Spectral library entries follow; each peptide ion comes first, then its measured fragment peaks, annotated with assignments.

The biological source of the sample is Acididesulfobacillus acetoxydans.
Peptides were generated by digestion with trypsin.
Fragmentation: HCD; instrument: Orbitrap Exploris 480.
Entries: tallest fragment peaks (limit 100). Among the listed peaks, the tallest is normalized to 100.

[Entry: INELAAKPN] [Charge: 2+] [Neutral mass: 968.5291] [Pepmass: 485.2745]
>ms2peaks
101.0721, 3
102.0558, 5 imm. E
104.0536, 16
110.0720, 13
115.0514, 3 y1-H2O
129.1030, 100
129.1149, 6
130.0874, 4
136.0767, 16
141.1028, 3
143.1191, 9
147.1140, 11
171.1140, 9
174.0960, 12
175.1201, 15
183.1147, 9
183.1513, 4
189.9645, 3
198.0891, 4
200.1414, 17 a2
211.1086, 6 b2-NH3
216.1005, 14
228.1356, 18 b2
230.1158, 23 y2
240.1347, 4
244.0955, 9
246.1808, 3
260.1441, 4
278.1529, 4
288.2046, 4
297.1613, 4
314.1720, 5
337.1546, 4
354.1758, 7
355.1627, 7
357.1764, 16 b3
358.2093, 7 y3
368.1913, 5
372.1901, 7
379.1983, 4
386.2125, 5
403.2224, 7
419.2342, 7
425.2408, 8
428.2189, 4
429.2480, 9 y4
440.2525, 9
449.2293, 4
468.2462, 9
476.2464, 9
476.7366, 4
477.2758, 4
500.2879, 21 y5
513.3583, 8
514.3575, 9
526.2419, 6
562.2943, 4
579.3146, 3
580.3193, 9
613.3677, 11 y6
613.8495, 5
614.3586, 6
627.4446, 5
637.3136, 8
641.2782, 13
690.3450, 4
691.3571, 6
708.3687, 17
709.3698, 32
742.4103, 6 y7
769.3729, 10
798.4141, 5
805.4276, 5
837.4643, 12
838.4537, 4 y8-H2O
839.4234, 5 y8-NH3
840.4244, 20
841.4172, 11
855.4510, 5
856.4495, 7 y8
857.4339, 4
869.5494, 7
Probability correct: 99%

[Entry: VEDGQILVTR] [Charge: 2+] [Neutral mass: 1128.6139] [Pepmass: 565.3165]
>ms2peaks
100.1711, 4
101.0719, 3 imm. Q
102.0563, 12 imm. E
110.0727, 10
129.1032, 26
136.0772, 7
143.1193, 7
147.0197, 4
147.1146, 4
171.1150, 10
173.0936, 7
175.1200, 20 y1
183.6101, 4
185.1672, 4
200.1413, 5
201.0890, 9
201.1246, 43 a2
215.1404, 4
229.1199, 26 b2
245.0794, 3 int. ED
259.1433, 5 y2-NH3
272.1290, 3
276.1705, 12 y2
301.1179, 6 int. DGQ
344.1485, 7 b3
345.2256, 7
356.2208, 4
375.2408, 16 y3
391.7390, 5
414.2078, 3
415.2218, 4
418.1942, 4
426.2489, 5
436.7318, 6
456.2993, 12
469.2856, 4
472.2890, 4
478.7681, 4
482.2848, 7
483.8027, 5
488.2451, 5
488.3226, 25 y4
489.3319, 6
496.2573, 4
527.3077, 4
543.8217, 4
556.3246, 11 precursor-H2O++
556.8139, 14 precursor-NH3++
583.3336, 18
587.2499, 5
601.4086, 25 y5
640.3555, 4
690.3839, 4
700.3282, 15
711.4367, 7
729.4747, 9 y6
733.4155, 4
746.4239, 8
781.4808, 4
782.4683, 16
785.4362, 5
786.4913, 29 y7
813.4175, 23
828.4482, 4
829.4457, 20
881.5432, 5
883.5222, 3 y8-H2O
884.5048, 10 y8-NH3
894.5720, 5
901.5156, 100 y8
901.7249, 5
912.5012, 7
983.5343, 7
1012.5563, 5 y9-H2O
1013.5764, 5
1015.5477, 3
1030.5509, 25 y9
1031.5736, 11
1167.1670, 4
Probability correct: 99%

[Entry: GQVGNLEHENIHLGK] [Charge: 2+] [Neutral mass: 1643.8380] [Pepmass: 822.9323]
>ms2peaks
110.0717, 57 imm. H
111.8041, 6
129.1032, 29 y1-H2O
130.0871, 6 y1-NH3
141.0667, 8
147.1145, 10 y1
159.5043, 6
169.0617, 21 b2-NH3
175.1194, 9
186.0885, 100 b2
186.1232, 6 y2-H2O
204.1359, 35 y2
221.4667, 7
223.5979, 6
251.1533, 13 int. IH
271.1416, 11 int. VGN
285.1577, 18 b3
317.2191, 67 y3
318.2186, 8
396.2350, 6
436.2650, 8
439.1949, 10 b5-NH3
454.2805, 53 y4
552.2744, 9 b6-NH3
567.3639, 8 y5
569.3124, 8 b6
587.2966, 6 b11-H2O++
607.7973, 8
636.2959, 7
642.8163, 10
643.8344, 7 y11-NH3++
650.8283, 41
652.3433, 17 y11++
656.3104, 12 b12-NH3++
664.8233, 98 b12++
672.3506, 9 y12-NH3++
680.8590, 53 y12++
684.3458, 9
707.3682, 22
712.8709, 8
721.3646, 51 b13++
722.3863, 8
730.3890, 67 y13++
741.3633, 13 b14-NH3++
744.3853, 10
749.8767, 29 b14++
758.8849, 10
759.3839, 14
760.3436, 8
790.4448, 41
790.9337, 50
795.7510, 7
796.0742, 14
796.4069, 14
796.7231, 12
799.9087, 13
804.9213, 8
805.4094, 18
805.9122, 24
810.4499, 30 y7
813.9236, 39 precursor-H2O++
814.4239, 78 precursor-NH3++
835.4113, 17 b8
873.4221, 11
907.4303, 12
947.5151, 65 y8
964.4402, 13 b9
1040.5117, 7
1058.5559, 8 y9-H2O
1076.5532, 58 y9
1078.4952, 29 b10
1157.5675, 9
1163.5698, 12
1175.5928, 9
1189.6371, 21 y10
1191.5790, 61 b11
1303.6687, 11 y11
1328.6356, 35 b12
1360.7078, 52 y12
1441.7599, 11 y13-H2O
1459.7781, 14 y13
Probability correct: 99%

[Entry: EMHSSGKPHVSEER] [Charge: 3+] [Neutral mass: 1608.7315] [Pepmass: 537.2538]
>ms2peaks
102.0558, 6 a1
110.0718, 76 imm. H
110.0814, 4
122.0824, 4
129.1028, 32
147.1136, 8
164.1710, 4
166.0626, 4
167.0470, 4
169.0971, 4
175.1207, 17 y1
185.0936, 6
186.1263, 9
195.0898, 5
199.1864, 3
202.0853, 4
217.1379, 6
225.0992, 5
227.1147, 22
229.1556, 22
233.0984, 9 a2
235.1204, 13
244.1413, 15
296.1399, 7
304.1658, 12 y2
329.9156, 4
341.1942, 6
346.1876, 13
357.1809, 5
366.1841, 5
378.6895, 10 y6++
380.1433, 12 b3-H2O
393.8383, 4
398.1511, 9 b3
409.2346, 6
414.7218, 5
415.7366, 6
423.2342, 14
427.2140, 13 y7++
444.5580, 16
445.2516, 29
450.5578, 44 y12+++
463.2658, 6
467.1745, 4 b4-H2O
472.2523, 6
480.7632, 45
494.2369, 5 y13+++
494.5770, 6
498.4660, 7
509.7815, 8
516.2940, 10
519.2728, 16
520.2348, 27 y4
522.2958, 6
525.2477, 14
528.2933, 20
528.7896, 100
531.2477, 52 precursor-H2O+++
544.3276, 13
563.2896, 12 y10++
569.3186, 6
586.3296, 5
594.3098, 6
606.8062, 31 y11++
611.3475, 6
619.3080, 24 y5
666.3323, 5 y12-H2O++
675.3440, 12 y12++
676.2408, 7
681.3760, 6
685.5377, 4
725.7744, 5
756.3645, 8 y6
769.8419, 5
828.4250, 33
830.4668, 50
853.4280, 35 y7
881.5015, 5
927.4694, 9
Probability correct: 99%